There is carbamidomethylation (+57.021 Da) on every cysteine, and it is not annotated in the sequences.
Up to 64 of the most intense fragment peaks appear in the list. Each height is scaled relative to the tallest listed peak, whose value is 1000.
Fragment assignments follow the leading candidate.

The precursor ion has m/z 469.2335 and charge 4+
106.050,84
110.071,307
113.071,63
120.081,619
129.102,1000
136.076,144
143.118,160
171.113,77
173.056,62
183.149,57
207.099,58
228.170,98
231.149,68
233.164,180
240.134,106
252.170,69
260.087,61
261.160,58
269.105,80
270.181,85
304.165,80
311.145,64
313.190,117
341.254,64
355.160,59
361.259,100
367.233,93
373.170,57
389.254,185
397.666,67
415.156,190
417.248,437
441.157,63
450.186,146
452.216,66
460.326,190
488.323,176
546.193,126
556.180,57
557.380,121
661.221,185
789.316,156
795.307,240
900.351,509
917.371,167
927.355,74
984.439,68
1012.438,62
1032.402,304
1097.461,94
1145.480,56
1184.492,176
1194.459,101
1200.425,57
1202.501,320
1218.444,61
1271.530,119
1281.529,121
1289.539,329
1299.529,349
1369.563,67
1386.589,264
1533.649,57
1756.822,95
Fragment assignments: 106.050 (y(1) +S); 415.156 (y(4) +HGD); 546.193 (y(5) +M); 661.221 (y(6) +D); 789.316 (y(7) +K); 917.371 (y(8) +Q); 1032.402 (y(9) +D); 1145.480 (y(10) +L); 1202.501 (y(11) +G); 1289.539 (y(12) +S); 1386.589 (y(13) +P); 1533.649 (y(14) +F); 228.170 (b(2) +VK); 341.254 (b(3) +L); 488.323 (b(4) +F); 260.087 (y(3)-H2O); 900.351 (y(8)-NH3); 450.186 (y(8)-H2O²⁺); 1184.492 (y(11)-H2O); 1271.530 (y(12)-H2O); 1369.563 (y(13)-NH3); 1756.822 (y(16)-H2O); 460.326 (a(4)); 143.118 (int(GL-CO)); 171.113 (int(GL)); 173.056 (int(GD)); 233.164 (int(LF-CO)); 261.160 (int(LF)); 269.105 (int(MH)); 373.170 (int(SGLD)); 389.254 (int(KLF)); 441.157 (int(DMHG)); 110.071 (imm H); 120.081 (imm F)
Plausible peptides:
- VKLFPSGLDQKDMHGDS (0.99)
Mass error: +0.5 ppm | Share of listed intensity explained: 58% | Cleavages seen: 13 of 16 | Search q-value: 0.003 | Source protein: Calreticulin (Calr, P14211) | Residues: 110-126 | Organism: Mus musculus | Order not shown by the fragments: V1-K2, H14-D16

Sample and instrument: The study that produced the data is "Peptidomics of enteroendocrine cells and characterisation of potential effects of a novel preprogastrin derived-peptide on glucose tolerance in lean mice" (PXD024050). Sampled organism(s): Mus musculus. No protease step here; the peptides were measured undigested. The peptides were measured on Q Exactive.